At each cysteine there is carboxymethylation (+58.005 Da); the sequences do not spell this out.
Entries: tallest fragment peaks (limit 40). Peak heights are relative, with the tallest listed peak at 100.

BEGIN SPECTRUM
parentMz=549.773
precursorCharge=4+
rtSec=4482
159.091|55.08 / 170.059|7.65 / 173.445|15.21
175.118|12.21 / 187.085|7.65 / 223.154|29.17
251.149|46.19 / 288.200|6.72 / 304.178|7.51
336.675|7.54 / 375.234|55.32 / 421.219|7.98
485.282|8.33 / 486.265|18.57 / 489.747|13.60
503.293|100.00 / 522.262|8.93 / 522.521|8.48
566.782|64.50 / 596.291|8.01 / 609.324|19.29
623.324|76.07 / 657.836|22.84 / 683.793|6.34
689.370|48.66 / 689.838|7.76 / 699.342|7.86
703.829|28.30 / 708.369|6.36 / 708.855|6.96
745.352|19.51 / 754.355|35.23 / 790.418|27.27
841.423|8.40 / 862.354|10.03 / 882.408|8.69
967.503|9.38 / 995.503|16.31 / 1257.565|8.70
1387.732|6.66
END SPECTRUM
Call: HLACLPREPGLCTWQSLR
Confidence: very high, 99%
Calculated monoisotopic mass: 2195.0616 Da | Share of listed intensity explained: 77% | Measured neutral mass: 2195.063 Da
Peaks accounted for:
503.293	y4
623.324	b11++
566.782	b10++
375.234	y3
159.091	imm. W
689.370	y5
251.149	b2
754.355	b13++
223.154	a2
703.829	b12++
790.418	y6
745.352	b13-H2O++
486.265	y4-NH3
489.747	b8++
175.118	y1
485.282	y4-H2O
596.291	b5
336.675	y5-NH3++
304.178	b3-H2O
288.200	y2

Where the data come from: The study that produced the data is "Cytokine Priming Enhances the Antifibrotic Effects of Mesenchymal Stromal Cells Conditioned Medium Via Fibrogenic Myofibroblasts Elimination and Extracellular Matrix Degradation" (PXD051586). organism=Homo sapiens. Recorded for this sample: strain: adipose-derived mesenchymal stromal cells; material: conditioned medium; treatment: none (resting); extract: proteins retained on 3 kDa filter. Proteins were cut into peptides with trypsin. Instrument used: Orbitrap Fusion.